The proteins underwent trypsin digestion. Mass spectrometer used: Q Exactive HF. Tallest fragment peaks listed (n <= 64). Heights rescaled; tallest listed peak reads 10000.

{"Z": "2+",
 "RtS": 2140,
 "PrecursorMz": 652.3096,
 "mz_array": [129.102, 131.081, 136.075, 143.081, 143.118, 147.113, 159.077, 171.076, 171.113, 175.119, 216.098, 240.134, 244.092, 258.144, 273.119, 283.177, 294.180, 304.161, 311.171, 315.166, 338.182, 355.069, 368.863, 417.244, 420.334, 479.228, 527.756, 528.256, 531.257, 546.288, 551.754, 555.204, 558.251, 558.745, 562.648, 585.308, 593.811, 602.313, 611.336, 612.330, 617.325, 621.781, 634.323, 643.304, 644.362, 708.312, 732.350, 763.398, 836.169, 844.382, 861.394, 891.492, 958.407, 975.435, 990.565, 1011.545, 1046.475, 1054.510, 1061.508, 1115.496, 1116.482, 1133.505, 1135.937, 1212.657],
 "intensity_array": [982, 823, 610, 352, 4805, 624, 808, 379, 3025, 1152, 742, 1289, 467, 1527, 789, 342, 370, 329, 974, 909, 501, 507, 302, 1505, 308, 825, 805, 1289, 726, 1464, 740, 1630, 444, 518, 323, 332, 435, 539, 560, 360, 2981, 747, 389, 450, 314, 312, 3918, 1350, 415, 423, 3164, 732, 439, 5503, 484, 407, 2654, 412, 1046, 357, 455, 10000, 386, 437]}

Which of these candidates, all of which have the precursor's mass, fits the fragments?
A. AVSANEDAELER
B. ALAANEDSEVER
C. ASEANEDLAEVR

Option A, AVSANEDAELER.

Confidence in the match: 99%
Peak labels: y1 = 175.119; y2 = 304.161; y3 = 417.244; y4 = 546.288; y5 = 617.325; y6 = 732.350; y7 = 861.394; y8 = 975.435; y9 = 1046.475; y10 = 1133.505; b2 = 171.113; b3 = 258.144; y8-17 = 958.407; y10-18 = 1115.496; y10-17 = 1116.482; y10-18^2 = 558.251; y10-17^2 = 558.745; b3-18 = 240.134; b4-18 = 311.171; a2 = 143.118; parent-18^2 = 643.304; internal-SA-28 = 131.081; internal-SA = 159.077; internal-NE-28 = 216.098; internal-NE = 244.092; internal-SAN = 273.119